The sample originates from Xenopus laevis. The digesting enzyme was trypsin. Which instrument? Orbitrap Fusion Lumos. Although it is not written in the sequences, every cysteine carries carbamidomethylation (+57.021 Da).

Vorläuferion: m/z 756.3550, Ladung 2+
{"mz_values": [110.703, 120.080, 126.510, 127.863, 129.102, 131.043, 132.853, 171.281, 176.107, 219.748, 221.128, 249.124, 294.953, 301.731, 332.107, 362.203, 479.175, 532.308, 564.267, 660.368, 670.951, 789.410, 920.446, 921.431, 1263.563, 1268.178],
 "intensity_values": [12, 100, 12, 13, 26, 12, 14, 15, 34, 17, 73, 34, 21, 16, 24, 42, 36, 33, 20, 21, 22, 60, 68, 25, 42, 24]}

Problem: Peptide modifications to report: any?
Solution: No, none.

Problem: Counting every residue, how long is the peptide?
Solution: Its length is 13 residues.

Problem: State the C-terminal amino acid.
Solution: It is lysine (K).

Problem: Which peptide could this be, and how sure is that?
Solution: FTDDLMEQGLTNK
Probability: 0.99

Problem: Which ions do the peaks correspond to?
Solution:
| m/z | ion |
|---|---|
| 120.080 | immonium F |
| 221.128 | a2 |
| 920.446 | y8 |
| 789.410 | y7 |
| 362.203 | y3 |
| 479.175 | b4 |
| 249.124 | b2 |
| 532.308 | y5 |
| 129.102 | y1-H2O |
| 332.107 | TDD internal |
| 660.368 | y6 |

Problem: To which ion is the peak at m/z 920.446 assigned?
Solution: The peak at m/z 920.446 is assigned to y8, which represents the last 8 residues (MEQGLTNK), charge 1+.

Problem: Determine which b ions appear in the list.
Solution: b2 and b4.

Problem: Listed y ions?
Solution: y3, y5, y6, y7 and y8.